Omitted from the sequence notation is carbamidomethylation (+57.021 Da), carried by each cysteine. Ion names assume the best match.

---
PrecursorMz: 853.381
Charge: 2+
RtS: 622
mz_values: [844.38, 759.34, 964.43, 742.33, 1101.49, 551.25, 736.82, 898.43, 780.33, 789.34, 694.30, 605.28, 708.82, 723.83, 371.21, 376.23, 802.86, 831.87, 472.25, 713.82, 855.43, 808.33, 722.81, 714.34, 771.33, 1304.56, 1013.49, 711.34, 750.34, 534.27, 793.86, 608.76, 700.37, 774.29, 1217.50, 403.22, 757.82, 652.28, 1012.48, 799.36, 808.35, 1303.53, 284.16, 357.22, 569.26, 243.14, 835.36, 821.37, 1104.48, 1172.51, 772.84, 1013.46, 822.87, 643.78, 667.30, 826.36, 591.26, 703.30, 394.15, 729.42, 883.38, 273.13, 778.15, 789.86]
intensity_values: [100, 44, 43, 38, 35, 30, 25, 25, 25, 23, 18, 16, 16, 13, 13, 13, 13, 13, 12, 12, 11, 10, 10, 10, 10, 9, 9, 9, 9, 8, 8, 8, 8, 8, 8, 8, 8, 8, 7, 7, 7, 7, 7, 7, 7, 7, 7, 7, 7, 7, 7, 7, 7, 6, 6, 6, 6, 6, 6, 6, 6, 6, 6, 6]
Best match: not identified
Measured neutral mass: 1704.747 Da

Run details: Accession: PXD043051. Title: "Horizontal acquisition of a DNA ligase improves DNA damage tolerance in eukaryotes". Material from Adineta vaga was analysed. Proteins were proteolysed with trypsin. For these measurements the instrument was timsTOF Pro.